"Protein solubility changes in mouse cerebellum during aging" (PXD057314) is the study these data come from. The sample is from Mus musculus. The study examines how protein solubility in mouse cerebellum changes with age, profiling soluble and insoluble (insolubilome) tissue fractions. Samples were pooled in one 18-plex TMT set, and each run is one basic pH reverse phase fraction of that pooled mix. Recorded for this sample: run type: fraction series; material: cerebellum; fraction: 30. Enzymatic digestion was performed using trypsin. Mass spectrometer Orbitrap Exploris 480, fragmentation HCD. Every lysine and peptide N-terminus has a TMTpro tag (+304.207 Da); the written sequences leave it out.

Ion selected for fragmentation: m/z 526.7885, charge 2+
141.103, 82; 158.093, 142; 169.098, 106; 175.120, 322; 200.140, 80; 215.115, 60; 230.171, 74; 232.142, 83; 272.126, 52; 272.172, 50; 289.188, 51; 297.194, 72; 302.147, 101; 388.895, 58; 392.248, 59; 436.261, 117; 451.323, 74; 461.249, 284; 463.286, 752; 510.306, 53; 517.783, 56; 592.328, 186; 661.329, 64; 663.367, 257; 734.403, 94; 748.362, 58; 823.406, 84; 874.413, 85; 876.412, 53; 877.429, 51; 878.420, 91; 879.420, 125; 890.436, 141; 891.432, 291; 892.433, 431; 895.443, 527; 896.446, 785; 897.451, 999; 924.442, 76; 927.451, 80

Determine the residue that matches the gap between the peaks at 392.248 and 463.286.
The separation is 71.038, consistent with alanine (A) at residue mass 71.037.

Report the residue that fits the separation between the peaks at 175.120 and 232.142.
The distance between the peaks is 57.022, which fits the residue mass of glycine (G), 57.021.

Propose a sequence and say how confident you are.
{"SAEAASGR": 0.99}

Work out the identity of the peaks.
y1-NH3 (158.09) | y1 (175.12) | y2-NH3 (215.12) | y2 (232.14) | internal-AEA (272.13) | y3-NH3 (302.15) | b1 (392.25) | y5 (461.25) | b2 (463.29) | precursor-H2O²⁺ (517.78) | b3 (592.33) | y7 (661.33) | b4 (663.37) | b5 (734.40)

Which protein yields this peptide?
MAP7 domain-containing protein 2 (Map7d2, A2AG50), residues 49 to 56.

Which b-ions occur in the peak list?
b1, b2, b3, b4 and b5.

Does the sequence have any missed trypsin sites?
None.

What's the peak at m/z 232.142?
The ion observed at m/z 232.142 is y2. It represents the last 2 residues (GR), charge 1+.